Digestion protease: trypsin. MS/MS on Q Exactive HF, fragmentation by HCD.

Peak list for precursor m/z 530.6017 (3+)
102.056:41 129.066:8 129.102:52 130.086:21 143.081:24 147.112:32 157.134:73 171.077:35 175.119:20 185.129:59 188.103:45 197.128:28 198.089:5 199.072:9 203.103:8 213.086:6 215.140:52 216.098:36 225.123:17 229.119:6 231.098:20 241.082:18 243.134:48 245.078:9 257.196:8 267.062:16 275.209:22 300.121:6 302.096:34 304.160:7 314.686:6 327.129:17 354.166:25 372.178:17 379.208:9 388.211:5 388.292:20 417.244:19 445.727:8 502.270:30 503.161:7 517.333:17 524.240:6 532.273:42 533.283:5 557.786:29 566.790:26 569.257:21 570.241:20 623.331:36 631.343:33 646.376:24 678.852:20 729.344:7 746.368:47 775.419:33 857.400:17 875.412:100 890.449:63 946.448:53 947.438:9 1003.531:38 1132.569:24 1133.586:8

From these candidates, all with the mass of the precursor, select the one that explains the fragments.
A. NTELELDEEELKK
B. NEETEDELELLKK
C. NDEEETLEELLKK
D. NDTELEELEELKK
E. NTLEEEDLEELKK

NTELELDEEELKK, choice A. How many b and y ions does each candidate match? 15 for A, 3 for B, 3 for C, 5 for D and 10 for E.

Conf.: high, 99%
Explained peaks: y7 at 890.449, y1-H2O at 129.102, a2 at 188.103, imm(E) at 102.056, y8 at 1003.531, y10 2+ at 623.331, b2 at 216.098, y6 at 775.419, y1 at 147.112, y8 2+ at 502.270, y9-H2O 2+ at 557.786, y9 2+ at 566.790, int ELE-H2O at 354.166, y5 at 646.376, y9 at 1132.569, y2 at 275.209, y1-NH3 at 130.086, b5-H2O at 569.257, y3 at 388.292, b5-NH3 at 570.241, y11-H2O 2+ at 678.852, y4 at 517.333, b3-H2O at 327.129, int ELE at 372.178, y6-H2O 2+ at 379.208, b2-NH3 at 199.072, y7 2+ at 445.727, y2-H2O at 257.196, int DEEE at 503.161, y5-H2O 2+ at 314.686, y6 2+ at 388.211, b2-H2O at 198.089
Further peaks fit a co-eluting peptide: LAEDVDLER/2 at m/z 530.27, with y1 at 175.119, b2 at 185.129, y2 at 304.160, y3 at 417.244, y4 at 532.273, y5 at 631.343, y6 at 746.368, y7 at 875.412, y8 at 946.448